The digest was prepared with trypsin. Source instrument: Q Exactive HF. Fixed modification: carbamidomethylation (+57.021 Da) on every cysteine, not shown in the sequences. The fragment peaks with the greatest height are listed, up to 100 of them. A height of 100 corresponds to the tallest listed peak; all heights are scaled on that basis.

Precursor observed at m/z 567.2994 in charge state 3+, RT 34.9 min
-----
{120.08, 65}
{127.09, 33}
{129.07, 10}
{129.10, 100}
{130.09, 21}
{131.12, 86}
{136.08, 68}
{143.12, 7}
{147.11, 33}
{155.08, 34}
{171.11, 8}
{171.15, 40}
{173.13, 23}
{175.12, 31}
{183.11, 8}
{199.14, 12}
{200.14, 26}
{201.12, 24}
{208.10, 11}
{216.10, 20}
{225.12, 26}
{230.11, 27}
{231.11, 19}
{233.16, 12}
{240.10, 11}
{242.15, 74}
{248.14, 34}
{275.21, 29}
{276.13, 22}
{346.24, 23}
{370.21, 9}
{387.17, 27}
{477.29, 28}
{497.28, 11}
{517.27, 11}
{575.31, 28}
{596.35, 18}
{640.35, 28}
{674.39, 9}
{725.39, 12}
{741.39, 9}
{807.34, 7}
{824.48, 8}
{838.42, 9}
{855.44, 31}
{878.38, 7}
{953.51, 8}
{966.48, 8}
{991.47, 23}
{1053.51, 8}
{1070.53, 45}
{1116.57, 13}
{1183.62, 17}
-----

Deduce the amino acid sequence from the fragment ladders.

The precursor's neutral mass is 1698.876 Da, given m/z 567.2994 and charge 3+.

The y ladder begins at 19.018 (water plus a proton) and is read from the C-terminus:
y1 147.11: +128.09 = K
y2 275.21: +128.10 = K
y3 346.24: +71.03 = A
y4 477.29: +131.05 = M
y5 640.35: +163.06 = Y
y6 741.39: +101.04 = T
y7 855.44: +114.05 = N
y9 1070.53: +215.09 = perhaps N + T, or Q + S (order unknown)
y10 1183.62: +113.09 = L/I
Interval from the last y ion to the full peptide (MH+): 516.26 = a gap that this step does not resolve

b series, read from the N-terminus, beginning at a proton (1.007):
b2 242.15: +241.14 = perhaps L/I + Q (order unknown)
b3 370.21: +128.06 = Q
b4 517.27: +147.06 = F

That gives (241.14 Da)QFL(215.09 Da)NTYMAKK; these steps do not settle the rest. Mass does not tell L from I, so L stands for either.

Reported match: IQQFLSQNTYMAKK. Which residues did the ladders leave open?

Gap 241.14 -> IQ (241.143)
Gap 215.09 -> SQ (215.091)
Total: 1698.876 Da calculated, 1698.876 Da from the precursor.

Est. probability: 99%
Ion assignments: 147.11 (y1); 275.21 (y2); 346.24 (y3); 477.29 (y4); 640.35 (y5); 741.39 (y6); 855.44 (y7); 1070.53 (y9); 1183.62 (y10); 242.15 (b2); 370.21 (b3); 517.27 (b4); 129.10 (y1-H2O); 130.09 (y1-NH3); 838.42 (y7-NH3); 966.48 (y8-NH3); 1053.51 (y9-NH3); 225.12 (b2-NH3); 173.13 (LS-CO internal); 183.11 (LS-H2O internal); 200.14 (AK internal); 201.12 (LS internal); 216.10 (SQ internal); 248.14 (QF-CO internal); 276.13 (QF internal); 120.08 (imm(F)); 136.08 (imm(Y))
Likely also present: GPTVTQYEVEVGHGVK (3+), giving 155.08 (b2); 497.28 (y5); 725.39 (y7); 953.51 (y9); 1116.57 (y10)